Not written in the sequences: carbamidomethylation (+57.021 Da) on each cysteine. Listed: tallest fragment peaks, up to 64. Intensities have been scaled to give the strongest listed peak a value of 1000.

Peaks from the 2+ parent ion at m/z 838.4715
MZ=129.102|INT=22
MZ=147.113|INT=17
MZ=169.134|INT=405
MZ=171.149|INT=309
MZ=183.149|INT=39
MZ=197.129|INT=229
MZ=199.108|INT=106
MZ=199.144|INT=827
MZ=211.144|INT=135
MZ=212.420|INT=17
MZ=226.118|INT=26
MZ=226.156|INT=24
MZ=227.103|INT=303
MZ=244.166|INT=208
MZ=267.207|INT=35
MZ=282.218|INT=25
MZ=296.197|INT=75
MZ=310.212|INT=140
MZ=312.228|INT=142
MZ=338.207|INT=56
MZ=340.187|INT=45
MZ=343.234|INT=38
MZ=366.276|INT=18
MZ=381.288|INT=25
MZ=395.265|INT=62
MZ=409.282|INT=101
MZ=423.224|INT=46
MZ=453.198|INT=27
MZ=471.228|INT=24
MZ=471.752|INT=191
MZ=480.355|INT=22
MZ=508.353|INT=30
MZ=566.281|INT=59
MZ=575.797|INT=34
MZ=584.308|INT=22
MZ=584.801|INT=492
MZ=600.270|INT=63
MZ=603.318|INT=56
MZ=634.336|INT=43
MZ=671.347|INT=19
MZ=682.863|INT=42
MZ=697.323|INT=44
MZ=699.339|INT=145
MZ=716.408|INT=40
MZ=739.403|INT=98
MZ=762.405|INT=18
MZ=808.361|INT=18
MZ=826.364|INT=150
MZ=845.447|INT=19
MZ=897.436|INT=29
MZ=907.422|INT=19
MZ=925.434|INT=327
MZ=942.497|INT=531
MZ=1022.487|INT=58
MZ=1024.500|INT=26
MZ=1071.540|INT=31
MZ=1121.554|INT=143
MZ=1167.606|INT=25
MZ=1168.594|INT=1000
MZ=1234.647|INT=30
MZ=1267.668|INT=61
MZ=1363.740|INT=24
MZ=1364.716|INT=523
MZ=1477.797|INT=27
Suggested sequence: VVLPVPQ[Deamidated]PEIMEVPK
Assignment confidence: 99%
Cleavages seen: 12 of 14
Precursor neutral mass: 1674.928 Da
Residues whose order the peaks leave open: M11-E12
Identified fragments:
mz,ion
129.102,y1-H2O+
147.113,y1+
169.134,int(PV-CO)
171.149,a2+
183.149,int(LP-CO)
197.129,int(PV)
199.108,int(PQ[Deamidated]-CO)
199.144,b2+
211.144,int(LP)
226.156,y2-H2O+
227.103,int(PQ[Deamidated])
244.166,y2+
310.212,int(VLP)
312.228,b3+
340.187,int(PEI)
343.234,y3+
381.288,a4+
409.282,b4+
423.224,y7++
453.198,int(PQ[Deamidated]PE)
471.228,int(PEIM)
471.752,y8++
480.355,a5+
508.353,b5+
566.281,int(PQ[Deamidated]PEI)
575.797,y10-H2O++
584.801,y10++
600.270,int(PEIME)
603.318,y5+
634.336,y11++
682.863,y12++
697.323,int(PQ[Deamidated]PEIM)
699.339,int(PEIMEV)
716.408,y6+
739.403,y13++
845.447,y7+
942.497,y8+
1071.540,y9+
1168.594,y10+
1267.668,y11+
1364.716,y12+
1477.797,y13+

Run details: The origin of the sample is Homo sapiens. Fragment ions were generated by HCD.